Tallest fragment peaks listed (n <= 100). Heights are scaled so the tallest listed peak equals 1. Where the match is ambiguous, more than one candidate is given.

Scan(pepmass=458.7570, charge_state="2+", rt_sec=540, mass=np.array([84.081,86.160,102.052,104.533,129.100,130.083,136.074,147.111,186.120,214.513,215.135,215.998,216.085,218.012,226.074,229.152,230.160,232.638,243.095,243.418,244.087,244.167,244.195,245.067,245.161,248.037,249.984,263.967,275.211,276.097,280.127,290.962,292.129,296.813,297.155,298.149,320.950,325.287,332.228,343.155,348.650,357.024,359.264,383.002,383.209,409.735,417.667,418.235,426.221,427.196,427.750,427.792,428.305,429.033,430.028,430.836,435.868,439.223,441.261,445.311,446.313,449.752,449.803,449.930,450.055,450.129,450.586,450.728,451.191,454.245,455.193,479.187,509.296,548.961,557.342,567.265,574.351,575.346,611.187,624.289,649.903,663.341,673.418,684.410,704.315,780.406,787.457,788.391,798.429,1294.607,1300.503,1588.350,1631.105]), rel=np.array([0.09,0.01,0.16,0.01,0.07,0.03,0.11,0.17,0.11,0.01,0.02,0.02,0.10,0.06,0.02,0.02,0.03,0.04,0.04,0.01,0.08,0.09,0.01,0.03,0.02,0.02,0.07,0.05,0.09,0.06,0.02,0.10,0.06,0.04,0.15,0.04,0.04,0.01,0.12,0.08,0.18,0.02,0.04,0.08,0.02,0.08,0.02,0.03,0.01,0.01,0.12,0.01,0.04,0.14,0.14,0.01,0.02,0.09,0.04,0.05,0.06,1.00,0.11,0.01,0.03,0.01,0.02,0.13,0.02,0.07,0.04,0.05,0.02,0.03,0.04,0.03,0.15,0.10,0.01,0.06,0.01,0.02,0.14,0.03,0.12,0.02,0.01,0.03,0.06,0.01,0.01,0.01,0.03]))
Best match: ENVEIGKK
Estimated confidence: almost certain, 99%
PTMs: none | Precursor mass error: -3.4 ppm | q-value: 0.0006 | From protein: Pectinesterase (L484_012896, W9S4J9) | Location: 281-288 | Precursor neutral mass: 915.499 Da | Order not shown by the fragments: none
Ions assigned: {"147.111": "y1", "275.211": "y2", "332.228": "y3", "445.311": "y4", "574.351": "y5", "673.418": "y6", "787.457": "y7", "244.087": "b2", "343.155": "b3", "129.100": "y1-H2O", "130.083": "y1-NH3", "567.265": "b5-H2O", "624.289": "b6-H2O", "102.052": "a1", "449.752": "parent-H2O(2+)", "84.081": "imm. K-NH3"}

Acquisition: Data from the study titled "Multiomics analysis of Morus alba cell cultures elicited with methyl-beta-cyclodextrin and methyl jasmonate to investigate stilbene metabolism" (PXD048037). This sample is of Morus alba origin. Sample details: material: suspension culture cells; extract: total protein, phenol extraction, tryptic digest; time: 24 h. Proteins were digested with trypsin. How were the spectra acquired? On 6550 iFunnel Q-TOF LC/MS, using CID.